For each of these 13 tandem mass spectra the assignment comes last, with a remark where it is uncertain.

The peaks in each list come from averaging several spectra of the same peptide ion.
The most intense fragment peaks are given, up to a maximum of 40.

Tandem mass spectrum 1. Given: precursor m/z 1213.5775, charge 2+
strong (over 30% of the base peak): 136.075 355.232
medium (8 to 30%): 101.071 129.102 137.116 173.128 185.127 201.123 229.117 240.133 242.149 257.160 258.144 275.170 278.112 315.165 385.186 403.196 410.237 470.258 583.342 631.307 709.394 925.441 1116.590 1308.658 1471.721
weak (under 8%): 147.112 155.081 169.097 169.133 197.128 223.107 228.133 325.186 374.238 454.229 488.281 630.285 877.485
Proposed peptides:
  EK(+8.01)PDYDDNLFGEPDEGIVISR(+10.01), 60%
Assignments:
136.075 imm(Y)
185.127 y1

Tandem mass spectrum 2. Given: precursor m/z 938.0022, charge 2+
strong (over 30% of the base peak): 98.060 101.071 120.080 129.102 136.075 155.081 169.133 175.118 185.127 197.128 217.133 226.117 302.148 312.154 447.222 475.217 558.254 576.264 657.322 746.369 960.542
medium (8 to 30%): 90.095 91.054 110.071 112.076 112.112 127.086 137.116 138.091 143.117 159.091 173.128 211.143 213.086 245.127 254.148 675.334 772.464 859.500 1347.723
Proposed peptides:
  NPFGLGETVTSGIVSALGR, 60%
Assignments:
120.080 imm(F)
960.542 y10
175.118 y1
772.464 y8
859.500 y9

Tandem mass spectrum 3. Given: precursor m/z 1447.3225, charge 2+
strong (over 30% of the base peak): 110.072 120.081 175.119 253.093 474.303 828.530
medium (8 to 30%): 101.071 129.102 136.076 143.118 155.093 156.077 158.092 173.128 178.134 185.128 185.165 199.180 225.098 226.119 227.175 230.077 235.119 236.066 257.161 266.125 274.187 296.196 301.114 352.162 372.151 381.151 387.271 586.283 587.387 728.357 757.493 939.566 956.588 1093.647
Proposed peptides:
  PYVR(+10.01)LDK(+8.01)NDAAVLLVDHQAGLLSLVR, 90%
Assignments:
110.072 imm(H)
175.119 y1
474.303 y4
828.530 y8
253.093 internal-DH
956.588 y9
757.493 y7
587.387 y5
199.180 internal-LL-CO
225.098 internal-DH-CO
257.161 y2-NH3
301.114 internal-NDA
352.162 internal-VDH
266.125 internal-HQ
136.076 imm(Y)
158.092 y1-NH3
939.566 y9-NH3
381.151 internal-DHQ
274.187 y2
387.271 y3
101.071 imm(Q)
372.151 internal-NDAA
230.077 internal-ND
227.175 internal-LL
1093.647 y10

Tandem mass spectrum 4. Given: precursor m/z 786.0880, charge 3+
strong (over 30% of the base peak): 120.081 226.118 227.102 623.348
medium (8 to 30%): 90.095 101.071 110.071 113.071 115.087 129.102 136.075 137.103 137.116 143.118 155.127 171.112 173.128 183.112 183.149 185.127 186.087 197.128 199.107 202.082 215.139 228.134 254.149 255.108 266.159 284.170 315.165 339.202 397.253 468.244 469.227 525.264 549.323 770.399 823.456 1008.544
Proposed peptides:
  AGVSNLLDILSAVTGQ(+0.98)SIPELEK(+0.98), 55%
Assignments:
101.071 a2
770.399 b8
228.134 b3
525.264 b6-NH3
315.165 b4

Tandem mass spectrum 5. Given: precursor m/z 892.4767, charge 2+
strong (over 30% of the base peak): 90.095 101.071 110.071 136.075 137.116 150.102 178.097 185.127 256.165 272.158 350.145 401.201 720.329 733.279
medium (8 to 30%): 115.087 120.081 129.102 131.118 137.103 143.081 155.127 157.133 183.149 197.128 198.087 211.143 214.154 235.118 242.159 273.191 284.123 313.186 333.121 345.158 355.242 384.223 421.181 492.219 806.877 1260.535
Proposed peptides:
  AALQISQSGQTC(+57.02)ALLSK(+8.01), 90%
Assignments:
256.165 b3
101.071 imm(Q)
137.116 y1-H2O
384.223 b4
143.081 b2
155.127 y1
242.159 y2
355.242 y3
115.087 a2

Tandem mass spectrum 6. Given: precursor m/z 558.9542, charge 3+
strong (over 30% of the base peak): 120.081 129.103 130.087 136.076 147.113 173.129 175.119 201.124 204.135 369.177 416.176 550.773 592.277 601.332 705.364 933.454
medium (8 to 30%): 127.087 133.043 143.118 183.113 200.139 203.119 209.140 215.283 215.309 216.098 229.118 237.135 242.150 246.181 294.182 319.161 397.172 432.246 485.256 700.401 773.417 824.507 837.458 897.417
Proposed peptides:
  TVDAAK(+43.01)IC(+57.02)GGAENVVK, 80%
  (+43.01)-TVDAAKIC(+57.02)GGAENVVK, 10%
Assignments for the first candidate:
173.129 y3²⁺
129.103 y1-H2O
147.113 y1
201.124 b2
369.177 b4-H2O
130.087 y1-NH3
933.454 y9
773.417 y8
133.043 imm(C(cam))
246.181 y2
183.113 b2-H2O

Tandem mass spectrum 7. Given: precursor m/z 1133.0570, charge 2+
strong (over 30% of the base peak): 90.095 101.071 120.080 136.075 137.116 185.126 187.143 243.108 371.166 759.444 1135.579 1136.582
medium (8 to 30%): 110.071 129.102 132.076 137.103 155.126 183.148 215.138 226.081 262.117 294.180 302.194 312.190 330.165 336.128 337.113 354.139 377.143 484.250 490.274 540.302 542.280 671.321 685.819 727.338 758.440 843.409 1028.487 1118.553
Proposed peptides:
  NQQLPLTVSYVGQTAEGAQ(+0.98)MK(+0.98), 30%
  NQQLPLTVSYVGQ(+0.98)TAEGAQMK(+0.98), 30%
Assignments for the first candidate:
371.166 b3
243.108 b2
136.075 imm(Y)
101.071 imm(Q)
226.081 b2-NH3
354.139 b3-NH3
727.338 y14-NH3²⁺
294.180 internal-PLT-H2O
312.190 internal-PLT
262.117 y2-NH3
484.250 b4

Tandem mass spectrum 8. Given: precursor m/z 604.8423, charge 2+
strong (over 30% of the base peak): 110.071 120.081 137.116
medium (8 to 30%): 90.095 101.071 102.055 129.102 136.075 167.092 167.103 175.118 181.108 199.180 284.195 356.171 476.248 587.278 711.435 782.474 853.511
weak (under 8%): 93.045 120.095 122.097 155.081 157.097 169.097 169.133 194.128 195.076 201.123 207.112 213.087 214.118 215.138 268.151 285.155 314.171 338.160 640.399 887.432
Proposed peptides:
  FAHAAAAIAVTR(+10.01), 90%
Assignments:
110.071 imm(H)
120.081 imm(F)
853.511 y9
782.474 y8
284.195 internal-IAV
356.171 b3
711.435 y7
338.160 b3-H2O
285.155 internal-AAAA
214.118 internal-AAA
640.399 y6
201.123 internal-VT

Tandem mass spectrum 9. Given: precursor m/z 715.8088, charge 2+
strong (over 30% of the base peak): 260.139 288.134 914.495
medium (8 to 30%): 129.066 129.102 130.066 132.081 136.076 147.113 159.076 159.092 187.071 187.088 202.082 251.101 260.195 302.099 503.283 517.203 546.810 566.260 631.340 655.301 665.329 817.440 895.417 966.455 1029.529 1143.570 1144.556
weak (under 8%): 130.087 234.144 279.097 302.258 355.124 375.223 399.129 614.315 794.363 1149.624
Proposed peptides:
  DADYATEVSNMSK, 99%
Assignments:
302.099 b3
136.076 imm(Y)
159.076 a2
187.071 b2
147.113 y1
566.260 y5
895.417 y8
129.102 y1-H2O
966.455 y9
665.329 y6
234.144 y2
794.363 y7
130.087 y1-NH3

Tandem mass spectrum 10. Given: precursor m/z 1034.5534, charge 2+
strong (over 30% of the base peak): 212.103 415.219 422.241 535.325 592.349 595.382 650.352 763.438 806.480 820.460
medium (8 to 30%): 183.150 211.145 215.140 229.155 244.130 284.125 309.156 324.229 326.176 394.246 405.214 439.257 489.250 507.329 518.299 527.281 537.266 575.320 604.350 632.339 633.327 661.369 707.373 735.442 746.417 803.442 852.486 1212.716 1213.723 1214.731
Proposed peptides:
  IPALIESGELESAVGLPMNK, 60%
Assignments:
763.438 b8-H2O
707.373 y14-H2O²⁺
489.250 y4
211.145 b2
244.130 y2-NH3
183.150 a2

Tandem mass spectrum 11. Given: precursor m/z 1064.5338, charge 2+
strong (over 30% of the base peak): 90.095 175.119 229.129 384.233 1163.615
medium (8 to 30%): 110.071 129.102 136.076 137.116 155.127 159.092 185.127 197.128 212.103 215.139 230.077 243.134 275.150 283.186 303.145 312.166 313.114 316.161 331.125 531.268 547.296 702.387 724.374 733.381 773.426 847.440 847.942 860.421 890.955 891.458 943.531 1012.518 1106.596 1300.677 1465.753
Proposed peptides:
  LESPGGM(+57.02)VHGYGLAASQLQR, 90%
Assignments:
1163.615 y11
175.119 y1
243.134 b2
943.531 y9
215.139 a2
1300.677 y12
110.071 imm(H)
773.426 y7
891.458 y17-H2O²⁺ 13C
1106.596 y10
702.387 y6
890.955 y17-H2O²⁺
212.103 internal-PGG
136.076 imm(Y)
185.127 internal-LA

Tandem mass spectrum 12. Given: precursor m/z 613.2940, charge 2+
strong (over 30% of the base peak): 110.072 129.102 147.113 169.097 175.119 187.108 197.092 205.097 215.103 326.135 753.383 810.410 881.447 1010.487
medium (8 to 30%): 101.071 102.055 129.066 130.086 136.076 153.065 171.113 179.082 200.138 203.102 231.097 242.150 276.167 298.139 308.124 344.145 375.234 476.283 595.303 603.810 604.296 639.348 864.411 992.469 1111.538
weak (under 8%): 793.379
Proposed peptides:
  (+43.01)-ATEAGNYTVTR, 99%
Assignments:
881.447 y8
810.410 y7
1010.487 y9
175.119 y1
753.383 y6
476.283 y4
136.076 imm(Y)
639.348 y5
1111.538 y10
231.097 internal-TE
276.167 y2
203.102 internal-TE-CO
102.055 imm(E)
101.071 internal-AG-CO
375.234 y3
129.066 internal-AG
793.379 y7-NH3

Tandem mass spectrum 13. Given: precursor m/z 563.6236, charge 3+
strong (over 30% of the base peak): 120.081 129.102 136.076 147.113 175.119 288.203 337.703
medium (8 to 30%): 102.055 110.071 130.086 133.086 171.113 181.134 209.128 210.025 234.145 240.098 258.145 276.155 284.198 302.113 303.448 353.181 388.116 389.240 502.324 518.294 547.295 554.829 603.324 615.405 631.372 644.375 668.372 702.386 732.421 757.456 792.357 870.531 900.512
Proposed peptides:
  EEM(+15.99)IKYFTLNAVSK, 90%
Assignments:
120.081 imm(F)
129.102 y1-H2O
136.076 imm(Y)
147.113 y1
518.294 y5
388.116 b3-H2O
234.145 y2
258.145 internal-AVS
130.086 y1-NH3
102.055 a1
631.372 y6
732.421 y7
792.357 b6-H2O

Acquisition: The biological source of the sample is Escherichia coli. MS2 fragmentation method: HCD.